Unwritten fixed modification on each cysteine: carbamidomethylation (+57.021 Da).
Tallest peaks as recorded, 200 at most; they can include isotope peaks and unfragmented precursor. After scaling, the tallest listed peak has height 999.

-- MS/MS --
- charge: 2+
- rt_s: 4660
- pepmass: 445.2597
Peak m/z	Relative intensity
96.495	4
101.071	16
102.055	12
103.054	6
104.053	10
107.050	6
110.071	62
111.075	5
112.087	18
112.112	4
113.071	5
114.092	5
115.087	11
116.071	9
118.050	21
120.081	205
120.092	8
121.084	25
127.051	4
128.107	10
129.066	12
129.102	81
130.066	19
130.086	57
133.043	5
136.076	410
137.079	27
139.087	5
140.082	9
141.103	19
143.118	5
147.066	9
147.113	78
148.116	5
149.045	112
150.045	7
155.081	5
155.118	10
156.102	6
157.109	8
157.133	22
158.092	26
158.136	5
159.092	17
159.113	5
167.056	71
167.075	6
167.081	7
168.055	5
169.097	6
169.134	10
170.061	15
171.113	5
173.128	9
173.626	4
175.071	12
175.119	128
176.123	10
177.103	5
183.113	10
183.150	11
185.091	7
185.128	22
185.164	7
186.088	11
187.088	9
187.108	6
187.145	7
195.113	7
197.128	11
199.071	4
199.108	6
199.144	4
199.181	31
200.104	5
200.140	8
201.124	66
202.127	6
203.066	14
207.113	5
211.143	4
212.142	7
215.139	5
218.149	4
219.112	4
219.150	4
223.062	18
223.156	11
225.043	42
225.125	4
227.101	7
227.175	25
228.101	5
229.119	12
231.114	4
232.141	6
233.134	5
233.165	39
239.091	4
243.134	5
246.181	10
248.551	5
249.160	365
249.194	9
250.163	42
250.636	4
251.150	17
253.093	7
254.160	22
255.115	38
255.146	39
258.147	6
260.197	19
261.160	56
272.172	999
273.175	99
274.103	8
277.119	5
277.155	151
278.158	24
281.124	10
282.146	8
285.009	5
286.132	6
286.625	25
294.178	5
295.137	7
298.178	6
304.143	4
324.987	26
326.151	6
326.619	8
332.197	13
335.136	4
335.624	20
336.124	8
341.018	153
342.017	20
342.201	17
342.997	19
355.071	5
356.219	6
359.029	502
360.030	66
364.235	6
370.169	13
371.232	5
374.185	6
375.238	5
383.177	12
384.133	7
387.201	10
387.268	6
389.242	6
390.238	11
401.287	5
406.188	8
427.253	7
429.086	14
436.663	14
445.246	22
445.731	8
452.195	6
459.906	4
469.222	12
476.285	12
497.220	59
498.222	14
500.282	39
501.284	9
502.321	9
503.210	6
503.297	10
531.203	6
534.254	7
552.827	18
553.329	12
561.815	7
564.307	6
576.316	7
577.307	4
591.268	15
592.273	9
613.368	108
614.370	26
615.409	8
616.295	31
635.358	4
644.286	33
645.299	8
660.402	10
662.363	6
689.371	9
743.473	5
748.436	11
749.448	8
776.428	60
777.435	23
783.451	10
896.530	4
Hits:
- LYILDPR, 0.99
Matched intensity: 48% | Cleavages seen: 6 of 6 | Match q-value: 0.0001 | Residues the ladder does not order: none
Fragment ions: 112.087 immonium R-NH3, 136.076 immonium Y, 137.079 immonium Y M+1, 157.109 y1-H2O, 158.092 y1-NH3, 175.119 y1, 176.123 y1 M+1, 199.181 int IL-CO, 201.124 int LD-CO, 202.127 int LD-CO M+1, 227.175 int IL, 229.119 int LD, 249.160 a2, 250.163 a2 M+1, 254.160 y2-H2O, 255.146 y2-NH3, 272.172 y2, 273.175 y2 M+1, 277.155 b2, 278.158 b2 M+1, 298.178 y5-H2O^2, 342.201 int ILD, 370.169 y3-NH3, 387.201 y3, 390.238 b3, 500.282 y4, 501.284 y4 M+1, 613.368 y5, 614.370 y5 M+1, 776.428 y6, 777.435 y6 M+1

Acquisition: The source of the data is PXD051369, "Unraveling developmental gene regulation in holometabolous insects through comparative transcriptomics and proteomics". Derived from Bombyx mori. Proteins were subjected to digestion with trypsin. Instrument: Orbitrap Exploris 480; fragmentation: HCD.